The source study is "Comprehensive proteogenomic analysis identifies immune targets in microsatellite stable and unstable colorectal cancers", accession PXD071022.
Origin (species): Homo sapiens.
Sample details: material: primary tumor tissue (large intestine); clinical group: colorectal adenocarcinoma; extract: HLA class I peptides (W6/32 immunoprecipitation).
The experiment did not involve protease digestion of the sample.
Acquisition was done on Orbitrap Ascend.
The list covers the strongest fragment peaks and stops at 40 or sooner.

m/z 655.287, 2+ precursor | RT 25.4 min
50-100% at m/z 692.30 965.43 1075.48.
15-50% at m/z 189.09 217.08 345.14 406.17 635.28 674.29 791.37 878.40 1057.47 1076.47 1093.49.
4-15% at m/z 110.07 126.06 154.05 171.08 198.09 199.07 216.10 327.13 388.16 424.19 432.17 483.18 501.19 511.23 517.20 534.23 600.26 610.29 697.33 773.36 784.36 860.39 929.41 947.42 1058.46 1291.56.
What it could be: {"SEQSSVGTQHSY": "99%"}
Modifications: none
Monoisotopic mass: 1308.5582 Da
Backbone bonds with an ion: 8 of 11
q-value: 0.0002
Organism: Homo sapiens
Neutral mass: 1308.559 Da
Stretches of unproven order: S1-E2, H10-Y12
What each peak is: y3 406.17, y4 534.23, y5 635.28, y6 692.30, y7 791.37, y8 878.40, y9 965.43, y10 1093.49, b2 217.08, b3 345.14, b4 432.17, y3-H2O 388.16, y4-NH3 517.20, y6-H2O 674.29, y7-H2O 773.36, y8-H2O 860.39, y9-H2O 947.42, y10-H2O 1075.48, y10-NH3 1076.47, b2-H2O 199.07, b3-H2O 327.13, b5-H2O 501.19, b6-H2O 600.26, a2 189.09, int(QS-H2O) 198.09, int(QS) 216.10, int(GTQH) 424.19, imm H 110.07